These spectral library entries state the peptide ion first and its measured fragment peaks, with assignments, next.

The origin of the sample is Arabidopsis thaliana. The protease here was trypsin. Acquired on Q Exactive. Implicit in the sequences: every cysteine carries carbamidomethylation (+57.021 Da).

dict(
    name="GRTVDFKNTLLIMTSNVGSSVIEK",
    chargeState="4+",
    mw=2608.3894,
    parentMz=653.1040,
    peak_list=[(389.240, 86, "y3"), (450.701, 61), (459.219, 53), (476.204, 68), (490.262, 44), (499.262, 52), (501.255, 39), (510.268, 94, "b9++"), (529.273, 250, "b5"), (544.301, 48), (552.816, 80), (557.804, 67, "b10-H2O++"), (558.311, 86, "y5-NH3"), (566.811, 144, "b10++"), (575.342, 73, "y5"), (589.295, 160), (600.841, 91), (609.354, 209), (614.350, 107, "b11-H2O++"), (614.840, 229, "b11-NH3++"), (623.355, 360, "b11++"), (657.380, 66), (662.372, 146, "y6"), (665.897, 209), (670.884, 107, "b12-H2O++"), (676.343, 178, "b6"), (679.890, 431, "b12++"), (688.869, 89), (693.368, 75), (702.378, 367), (719.393, 1000, "y7"), (730.404, 48, "y14-H2O++"), (736.407, 44, "b13-H2O++"), (745.417, 139, "b13++"), (781.361, 42), (786.930, 78, "b14-H2O++"), (795.942, 45, "b14++"), (804.436, 137, "b7"), (813.414, 52), (818.462, 180, "y8"), (821.444, 52), (830.432, 161), (832.442, 83), (849.445, 363), (887.469, 121, "b16-H2O++"), (896.473, 210, "b16++"), (915.479, 51, "y9-NH3"), (917.502, 87), (932.502, 125, "y9"), (943.513, 38), (962.529, 73), (969.524, 76), (997.520, 304), (1002.512, 87, "b9-NH3"), (1019.536, 253, "b9"), (1082.607, 79), (1103.564, 117, "y11-NH3"), (1106.511, 67), (1110.606, 112), (1120.577, 100, "y11"), (1132.612, 86, "b10"), (1234.576, 158), (1245.693, 122, "b11"), (1358.782, 92, "b12")]
)
Match probability: 0.99

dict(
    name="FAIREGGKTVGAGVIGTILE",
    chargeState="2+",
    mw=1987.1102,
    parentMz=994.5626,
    peak_list=[(488.300, 131, "b4"), (538.296, 61), (559.818, 45), (586.852, 48), (594.333, 43, "b12++"), (617.337, 71, "b5"), (645.377, 77, "y6"), (651.375, 126), (658.383, 516), (663.366, 134, "b14-H2O++"), (663.874, 198, "b14-NH3++"), (672.371, 369, "b14++"), (674.356, 58, "b6"), (679.871, 54), (706.412, 146), (714.921, 267), (720.408, 172, "b15-NH3++"), (728.919, 559, "b15++"), (731.385, 86, "b7"), (737.412, 63), (742.416, 140, "y16-NH3++"), (748.420, 165, "b16-H2O++"), (749.916, 103), (757.423, 110, "b16++"), (785.448, 66), (789.931, 117), (793.949, 129), (798.951, 1000, "b17-H2O++"), (807.955, 464, "b17++"), (814.951, 58), (833.482, 70), (841.490, 300), (850.495, 294), (855.492, 644, "b18-H2O++"), (859.482, 261, "b8"), (864.497, 488, "b18++"), (921.035, 319, "b19++"), (942.511, 170, "b9-H2O"), (960.528, 143, "b9"), (985.552, 225, "precursor-H2O++"), (1031.601, 197, "a10"), (1059.590, 408, "b10"), (1116.612, 155, "b11"), (1119.561, 102), (1159.651, 96, "a12"), (1187.661, 346, "b12"), (1244.669, 225, "b13"), (1315.752, 592, "a14"), (1343.735, 966, "b14"), (1428.824, 415, "a15"), (1456.832, 843, "b15")]
)
Match probability: 0.99

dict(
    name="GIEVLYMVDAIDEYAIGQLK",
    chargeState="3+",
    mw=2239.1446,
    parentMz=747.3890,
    peak_list=[(371.237, 73), (399.225, 229, "b4"), (408.143, 52, "int. DEY"), (445.273, 452, "y4"), (479.186, 116), (484.310, 51, "a5"), (512.309, 86, "b5"), (558.358, 301, "y5"), (562.293, 54), (592.261, 64), (594.241, 48), (629.396, 394, "y6"), (643.333, 45), (647.379, 35, "a6"), (675.366, 116, "b6"), (693.324, 44), (698.362, 36), (719.146, 31), (792.464, 365, "y7"), (806.410, 104, "b7"), (891.424, 45), (903.497, 57, "y8-H2O"), (906.484, 37), (915.883, 35), (921.506, 259, "y8"), (1020.511, 48, "b9"), (1036.530, 1000, "y9"), (1092.537, 69), (1149.610, 281, "y10"), (1220.647, 89, "y11"), (1335.687, 461, "y12"), (1434.742, 202, "y13"), (1565.794, 80, "y14")]
)
Match probability: 0.99

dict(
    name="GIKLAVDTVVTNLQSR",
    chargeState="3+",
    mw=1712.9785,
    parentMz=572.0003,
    peak_list=[(390.212, 117, "y3"), (483.327, 55, "b5"), (503.290, 173, "y4"), (582.402, 94, "b6"), (600.311, 61, "y5-NH3"), (610.355, 79), (617.333, 342, "y5"), (645.349, 58), (697.425, 136, "b7"), (701.360, 122, "y6-NH3"), (718.387, 1000, "y6"), (780.454, 217, "b8-H2O"), (798.469, 358, "b8"), (800.417, 154, "y7-NH3"), (817.455, 781, "y7"), (897.534, 155, "b9")]
)
Match probability: 0.99